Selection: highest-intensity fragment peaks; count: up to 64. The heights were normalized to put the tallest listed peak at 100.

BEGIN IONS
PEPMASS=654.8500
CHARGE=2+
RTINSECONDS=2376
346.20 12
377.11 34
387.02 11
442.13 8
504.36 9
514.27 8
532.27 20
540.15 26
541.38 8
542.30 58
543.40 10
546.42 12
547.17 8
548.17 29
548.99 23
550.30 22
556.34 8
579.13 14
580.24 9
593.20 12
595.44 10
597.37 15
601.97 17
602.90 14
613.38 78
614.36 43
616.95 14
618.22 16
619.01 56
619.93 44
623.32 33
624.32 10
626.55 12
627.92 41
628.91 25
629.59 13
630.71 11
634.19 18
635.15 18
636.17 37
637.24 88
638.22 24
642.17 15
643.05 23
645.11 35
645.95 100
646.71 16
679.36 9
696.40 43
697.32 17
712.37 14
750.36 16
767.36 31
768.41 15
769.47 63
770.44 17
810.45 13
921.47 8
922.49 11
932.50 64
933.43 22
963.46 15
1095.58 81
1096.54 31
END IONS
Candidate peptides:
#1 NVYYGVAPVAQK (0.99)
PTMs: none
Molecular formula: C61H93N15O17
Calculated mass: 1307.6874 Da
Precursor mass error: -1.5 ppm
Bond coverage: 7 of 11
Measured neutral mass: 1307.685 Da
Residues whose order the peaks leave open: N1-V2, P8-V9, A10-K12
Fragment ions:
mz,ion
346.20,y3
377.11,b3
540.15,b4
542.30,y5
543.40,y5+i
597.37,b5
613.38,y6
645.95,precursor-H2O(2+)
679.36,b6-NH3
696.40,b6
697.32,b6+i
712.37,y7
750.36,b7-NH3
767.36,b7
768.41,b7+i
769.47,y8
770.44,y8+i
932.50,y9
933.43,y9+i
963.46,b9
1095.58,y10
1096.54,y10+i

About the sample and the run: The sample was digested using trypsin. Fragmentation by CID. Fragment m/z values are accurate only to about 0.5.